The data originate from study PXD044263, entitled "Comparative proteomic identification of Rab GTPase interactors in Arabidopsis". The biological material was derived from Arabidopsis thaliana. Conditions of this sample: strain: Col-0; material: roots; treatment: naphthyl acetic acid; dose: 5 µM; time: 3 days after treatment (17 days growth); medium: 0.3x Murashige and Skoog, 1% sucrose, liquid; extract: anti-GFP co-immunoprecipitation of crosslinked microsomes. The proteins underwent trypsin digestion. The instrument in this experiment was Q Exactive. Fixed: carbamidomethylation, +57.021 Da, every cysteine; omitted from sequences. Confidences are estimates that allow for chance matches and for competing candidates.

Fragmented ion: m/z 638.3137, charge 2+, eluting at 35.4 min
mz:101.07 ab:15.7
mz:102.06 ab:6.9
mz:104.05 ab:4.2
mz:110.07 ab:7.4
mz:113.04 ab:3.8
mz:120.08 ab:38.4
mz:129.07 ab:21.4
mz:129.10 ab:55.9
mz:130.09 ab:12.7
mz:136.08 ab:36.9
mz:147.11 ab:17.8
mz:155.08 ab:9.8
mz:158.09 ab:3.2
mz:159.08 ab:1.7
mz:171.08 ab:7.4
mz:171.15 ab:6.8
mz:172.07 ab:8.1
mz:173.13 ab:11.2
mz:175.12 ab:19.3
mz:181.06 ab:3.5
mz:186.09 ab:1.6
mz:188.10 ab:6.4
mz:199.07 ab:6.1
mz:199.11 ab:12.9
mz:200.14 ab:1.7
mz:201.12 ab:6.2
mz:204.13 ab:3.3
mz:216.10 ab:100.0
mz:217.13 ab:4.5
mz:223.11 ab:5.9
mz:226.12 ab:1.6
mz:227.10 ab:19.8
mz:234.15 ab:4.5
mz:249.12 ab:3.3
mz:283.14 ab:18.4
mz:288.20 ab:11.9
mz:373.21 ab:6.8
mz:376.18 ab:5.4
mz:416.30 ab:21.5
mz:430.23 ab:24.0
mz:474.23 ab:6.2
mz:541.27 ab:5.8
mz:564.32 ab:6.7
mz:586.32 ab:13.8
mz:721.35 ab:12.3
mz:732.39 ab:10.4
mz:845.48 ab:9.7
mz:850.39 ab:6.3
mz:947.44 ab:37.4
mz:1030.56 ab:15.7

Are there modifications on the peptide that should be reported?
No modification to report.

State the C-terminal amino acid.
Lysine, written K.

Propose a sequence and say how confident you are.
  TNLPEYQGPEK | confident

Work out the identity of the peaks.
immonium Q = 101.07 | immonium E = 102.06 | y1-H2O = 129.10 | y1-NH3 = 130.09 | immonium Y = 136.08 | y1 = 147.11 | internal GP = 155.08 | internal QG-CO = 158.09 | internal QG = 186.09 | a2 = 188.10 | b2-NH3 = 199.07 | internal PE-CO = 199.11 | b2 = 216.10 | internal PE = 227.10 | internal QGP = 283.14 | y3 = 373.21 | y4 = 430.23 | y8²⁺ = 474.23 | y5-NH3 = 541.27 | y6 = 721.35 | y7 = 850.39 | y8 = 947.44

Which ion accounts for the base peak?
m/z: 216.10 | Ion: b2 | Description: the first 2 residues (TN), charge 1+

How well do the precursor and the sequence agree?
The m/z should be 638.3144 in theory, so the error is -1.1 ppm.